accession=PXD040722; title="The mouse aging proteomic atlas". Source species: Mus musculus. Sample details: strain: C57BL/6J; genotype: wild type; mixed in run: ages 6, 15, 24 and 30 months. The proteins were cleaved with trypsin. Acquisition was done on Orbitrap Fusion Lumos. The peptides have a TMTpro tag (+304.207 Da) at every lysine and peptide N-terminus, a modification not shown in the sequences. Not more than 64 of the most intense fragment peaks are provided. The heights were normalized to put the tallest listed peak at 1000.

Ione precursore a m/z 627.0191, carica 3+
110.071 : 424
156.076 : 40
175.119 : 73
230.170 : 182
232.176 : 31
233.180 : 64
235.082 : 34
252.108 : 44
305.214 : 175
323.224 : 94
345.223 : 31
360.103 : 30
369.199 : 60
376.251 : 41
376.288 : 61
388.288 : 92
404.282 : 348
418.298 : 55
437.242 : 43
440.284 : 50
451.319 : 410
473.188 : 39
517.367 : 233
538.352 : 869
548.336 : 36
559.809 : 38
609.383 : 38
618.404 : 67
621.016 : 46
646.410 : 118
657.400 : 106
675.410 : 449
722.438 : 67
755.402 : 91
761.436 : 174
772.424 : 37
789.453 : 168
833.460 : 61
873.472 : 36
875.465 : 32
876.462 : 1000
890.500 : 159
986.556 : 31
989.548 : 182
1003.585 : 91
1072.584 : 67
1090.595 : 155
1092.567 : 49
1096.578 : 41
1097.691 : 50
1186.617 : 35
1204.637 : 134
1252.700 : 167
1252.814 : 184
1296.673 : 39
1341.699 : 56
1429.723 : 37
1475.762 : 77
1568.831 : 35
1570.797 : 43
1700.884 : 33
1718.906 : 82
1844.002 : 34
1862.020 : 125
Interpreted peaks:
- 451.319: y1
- 538.352: y2
- 675.410: y3
- 789.453: y4
- 890.500: y5
- 1003.585: y6
- 559.809: y7 2+
- 1475.762: y10
- 404.282: b1
- 517.367: b2
- 646.410: b3
- 761.436: b4
- 876.462: b5
- 989.548: b6
- 1090.595: b7
- 1204.637: b8
- 1341.699: b9
- 657.400: y3-H2O
- 772.424: y4-NH3
- 873.472: y5-NH3
- 437.242: y5-NH3 2+
- 986.556: y6-NH3
- 1072.584: b7-H2O
- 1186.617: b8-H2O
- 376.288: a1
- 621.016: parent-H2O 3+
- 252.108: int NH
- 360.103: int EDD
- 473.188: int LEDD
- 110.071: imm H
- 305.214: cleaved tag
Ranking:
- VLEDDITNHSK, very high, 99%
Modified residues: only the fixed ones | Formula: C69[13C]14H137N17[15N]4O27 | Monoisotopic mass: 1878.0344 Da | Precursor mass error: +0.6 ppm | Share of listed intensity explained: 73% | Organism: Mus musculus | Stretches of unproven order: none